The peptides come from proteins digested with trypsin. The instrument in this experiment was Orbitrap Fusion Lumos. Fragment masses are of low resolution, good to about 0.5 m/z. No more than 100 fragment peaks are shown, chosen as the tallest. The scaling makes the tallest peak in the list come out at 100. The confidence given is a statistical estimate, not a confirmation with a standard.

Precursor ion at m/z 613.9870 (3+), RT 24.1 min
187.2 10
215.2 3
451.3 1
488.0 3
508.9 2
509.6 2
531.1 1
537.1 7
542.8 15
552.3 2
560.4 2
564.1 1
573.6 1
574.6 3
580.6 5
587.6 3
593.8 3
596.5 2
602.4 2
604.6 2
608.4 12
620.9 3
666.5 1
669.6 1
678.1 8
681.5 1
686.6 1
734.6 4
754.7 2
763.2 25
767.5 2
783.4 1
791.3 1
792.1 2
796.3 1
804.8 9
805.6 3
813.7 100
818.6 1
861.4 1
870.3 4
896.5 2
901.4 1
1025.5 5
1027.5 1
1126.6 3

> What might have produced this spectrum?
TLTGLNHEEREKWAR (confidence 99%)

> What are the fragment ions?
{"187.2": "a2 or b4++", "215.2": "b2", "488.0": "y7++", "542.8": "y13+++", "580.6": "y14+++", "608.4": "prec-H2O+++", "620.9": "y9++", "678.1": "y10++", "734.6": "y11++", "763.2": "y12++", "804.8": "y13-H2O++ or y13-NH3++", "813.7": "y13++", "870.3": "y14++"}

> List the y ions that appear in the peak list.
y7, y9, y10, y11, y12, y13 and y14.

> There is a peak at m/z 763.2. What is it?
The ion at m/z 763.2 is y12++, corresponding to the last 12 residues (GLNHEEREKWAR), charge 2+.